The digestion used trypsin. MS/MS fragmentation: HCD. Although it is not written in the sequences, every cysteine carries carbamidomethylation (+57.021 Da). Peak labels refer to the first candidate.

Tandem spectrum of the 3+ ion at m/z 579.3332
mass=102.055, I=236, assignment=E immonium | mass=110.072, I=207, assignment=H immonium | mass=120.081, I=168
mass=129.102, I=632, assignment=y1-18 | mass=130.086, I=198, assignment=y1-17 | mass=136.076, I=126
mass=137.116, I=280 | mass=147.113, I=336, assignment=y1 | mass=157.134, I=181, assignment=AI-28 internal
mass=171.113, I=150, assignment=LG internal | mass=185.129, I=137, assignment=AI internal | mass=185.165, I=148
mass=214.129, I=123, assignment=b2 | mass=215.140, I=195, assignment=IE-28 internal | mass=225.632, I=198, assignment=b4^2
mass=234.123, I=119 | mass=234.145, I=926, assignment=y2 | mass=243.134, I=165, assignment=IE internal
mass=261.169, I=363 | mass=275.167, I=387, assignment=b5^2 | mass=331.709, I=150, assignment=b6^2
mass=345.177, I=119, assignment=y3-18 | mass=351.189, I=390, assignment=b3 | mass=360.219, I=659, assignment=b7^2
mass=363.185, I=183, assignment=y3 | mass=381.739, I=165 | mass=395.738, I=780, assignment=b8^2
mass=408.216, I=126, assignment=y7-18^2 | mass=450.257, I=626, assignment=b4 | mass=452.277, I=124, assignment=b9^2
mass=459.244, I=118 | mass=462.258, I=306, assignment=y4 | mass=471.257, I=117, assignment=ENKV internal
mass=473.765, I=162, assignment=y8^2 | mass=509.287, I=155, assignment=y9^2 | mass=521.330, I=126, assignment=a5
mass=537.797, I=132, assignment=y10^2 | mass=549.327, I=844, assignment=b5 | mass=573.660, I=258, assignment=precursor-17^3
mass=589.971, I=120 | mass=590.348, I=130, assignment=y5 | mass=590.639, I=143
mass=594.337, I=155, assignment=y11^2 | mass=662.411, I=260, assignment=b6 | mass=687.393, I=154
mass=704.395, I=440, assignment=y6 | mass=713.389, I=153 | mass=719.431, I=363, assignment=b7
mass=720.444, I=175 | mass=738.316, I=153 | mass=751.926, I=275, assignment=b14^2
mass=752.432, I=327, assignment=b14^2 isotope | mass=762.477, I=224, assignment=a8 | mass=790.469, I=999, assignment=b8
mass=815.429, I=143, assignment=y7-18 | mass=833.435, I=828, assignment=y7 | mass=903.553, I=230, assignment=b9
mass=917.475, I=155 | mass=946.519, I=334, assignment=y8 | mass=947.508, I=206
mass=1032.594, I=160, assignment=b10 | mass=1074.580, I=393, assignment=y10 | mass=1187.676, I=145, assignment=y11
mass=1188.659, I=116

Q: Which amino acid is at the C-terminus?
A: Lysine (K)

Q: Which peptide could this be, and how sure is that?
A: GRHVVLGAIENKVESK
Est. probability: 0.99